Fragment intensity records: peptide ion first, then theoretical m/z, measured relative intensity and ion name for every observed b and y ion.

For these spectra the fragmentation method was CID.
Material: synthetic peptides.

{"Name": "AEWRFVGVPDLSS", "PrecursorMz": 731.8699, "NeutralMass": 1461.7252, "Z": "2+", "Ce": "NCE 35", "mz": [395.206, 518.246, 543.267, 579.291, 617.314, 631.830, 635.833, 674.336, 679.349, 789.404, 846.426, 945.494, 1157.574, 1270.658], "i": [20, 730, 20, 10, 20, 10, 140, 70, 90, 130, 20, 1000, 20, 20], "annotation": ["b6++", "y5+", "b4+", "b10++", "y6+", "y11++", "b11++", "y7+", "b12++", "b6+", "b7+", "b8+", "b10+", "b11+"]}

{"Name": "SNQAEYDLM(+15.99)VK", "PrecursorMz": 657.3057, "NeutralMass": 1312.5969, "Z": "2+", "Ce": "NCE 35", "mz": [202.082, 246.181, 330.141, 393.217, 401.178, 457.220, 506.301, 530.221, 556.768, 613.790, 621.328, 693.284, 784.391, 808.311, 913.434, 921.395, 984.471, 1068.430, 1112.529, 1167.499], "i": [50, 70, 160, 210, 240, 10, 210, 250, 450, 50, 440, 100, 1000, 80, 880, 90, 850, 80, 130, 120], "annotation": ["b2+", "y2+", "b3+", "y3+", "b4+", "y7++", "y4+", "b5+", "y9++", "y10++", "y5+", "b6+", "y6+", "b7+", "y7+", "b8+", "y8+", "b9+", "y9+", "b10+"]}

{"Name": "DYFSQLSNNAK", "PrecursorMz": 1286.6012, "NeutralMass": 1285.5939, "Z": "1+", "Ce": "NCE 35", "mz": [426.166, 446.236, 513.198, 533.268, 641.257, 646.352, 754.341, 774.410, 841.373, 861.442, 955.416, 1008.511, 1069.458, 1140.496, 1171.574], "i": [40, 90, 20, 320, 50, 210, 210, 60, 60, 270, 30, 300, 60, 540, 1000], "annotation": ["b3+", "y4+", "b4+", "y5+", "b5+", "y6+", "b6+", "y7+", "b7+", "y8+", "b8+", "y9+", "b9+", "b10+", "y10+"]}

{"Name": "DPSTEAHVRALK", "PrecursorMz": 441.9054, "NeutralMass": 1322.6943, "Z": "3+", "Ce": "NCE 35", "mz": [213.087, 300.119, 362.235, 397.753, 462.275, 512.799, 530.209, 532.760, 556.315, 589.302, 604.841], "i": [120, 40, 20, 190, 80, 210, 50, 20, 1000, 40, 60], "annotation": ["b2+", "b3+", "y6++", "y7++", "y8++", "y9++", "b5+", "b10++", "y10++", "b11++", "y11++"]}